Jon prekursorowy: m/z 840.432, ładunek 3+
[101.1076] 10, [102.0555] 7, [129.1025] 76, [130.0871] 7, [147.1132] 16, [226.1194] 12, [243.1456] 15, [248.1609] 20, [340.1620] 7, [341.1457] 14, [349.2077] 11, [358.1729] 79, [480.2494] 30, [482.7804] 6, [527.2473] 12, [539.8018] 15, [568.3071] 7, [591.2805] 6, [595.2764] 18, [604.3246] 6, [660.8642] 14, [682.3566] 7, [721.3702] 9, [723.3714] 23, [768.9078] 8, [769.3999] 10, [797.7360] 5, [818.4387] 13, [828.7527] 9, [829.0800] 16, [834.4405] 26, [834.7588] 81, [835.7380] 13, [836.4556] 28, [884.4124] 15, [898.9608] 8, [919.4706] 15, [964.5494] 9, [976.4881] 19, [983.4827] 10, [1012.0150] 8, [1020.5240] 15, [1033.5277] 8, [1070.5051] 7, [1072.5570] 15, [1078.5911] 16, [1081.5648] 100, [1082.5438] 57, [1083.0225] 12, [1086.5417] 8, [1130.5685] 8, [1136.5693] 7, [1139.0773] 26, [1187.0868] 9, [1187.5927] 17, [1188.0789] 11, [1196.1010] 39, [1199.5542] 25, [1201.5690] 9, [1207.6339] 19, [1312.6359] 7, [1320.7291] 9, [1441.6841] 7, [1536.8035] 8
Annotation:
m/z 1081.5648: y19++
m/z 834.7588: prec-NH3+++
m/z 358.1729: b3+
m/z 129.1025: y1-H2O+
m/z 1196.1010: y21++
m/z 480.2494: y4+
m/z 836.4556: y7+
m/z 1139.0773: y20++
m/z 1199.5542: b11+
m/z 723.3714: y6+
m/z 248.1609: y2+
m/z 976.4881: y17++
m/z 1207.6339: y10+
m/z 595.2764: y5+
m/z 1187.5927: y21-NH3++
m/z 147.1132: y1+
m/z 1078.5911: y9+
m/z 243.1456: b2+
m/z 1020.5240: b18++
m/z 884.4124: b8+
m/z 539.8018: y9++
m/z 1072.5570: y19-H2O++
m/z 919.4706: y16++
m/z 660.8642: y11++
m/z 341.1457: b3-NH3+
m/z 818.4387: y14++
m/z 226.1194: b2-NH3+
m/z 527.2473: b10-NH3++
m/z 349.2077: y3+
m/z 983.4827: b9+
m/z 101.1076: a1+
m/z 1320.7291: y11+
m/z 721.3702: y19+++
m/z 964.5494: y8+
m/z 1187.0868: b21++
m/z 898.9608: b16++
m/z 1536.8035: y13+
m/z 768.9078: y13++
m/z 1012.0150: b18-NH3++
m/z 1130.5685: y20-NH3++
m/z 340.1620: b3-H2O+
m/z 682.3566: b6+
m/z 1312.6359: b12+
m/z 130.0871: y1-NH3+
m/z 568.3071: b5+
m/z 1070.5051: b10+
m/z 102.0555: imm E
m/z 1136.5693: b20++
m/z 1441.6841: b13+
m/z 604.3246: y10++
m/z 482.7804: y8++
m/z 591.2805: b11-H2O++
m/z 797.7360: y21+++
Proposed peptide: KNDPLNSDVSEIENKLKDMTTK
Confidence in the match: 99%
Modified residues: none; Molecular formula: C105H179N29O40S; Intensity explained: 85%; Cleavages seen: 19 of 21; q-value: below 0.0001; Measured neutral mass: 2518.274 Da

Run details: Species listed for the study: Nitratidesulfovibrio vulgaris str. Hildenborough and Methanococcus maripaludis S2. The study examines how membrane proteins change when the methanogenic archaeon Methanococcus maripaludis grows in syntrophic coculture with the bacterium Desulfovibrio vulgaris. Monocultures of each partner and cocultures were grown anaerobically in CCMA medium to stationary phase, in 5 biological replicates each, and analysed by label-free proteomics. The proteins were cleaved with trypsin. For these measurements the instrument was Orbitrap Exploris 480 and fragmentation was done by HCD.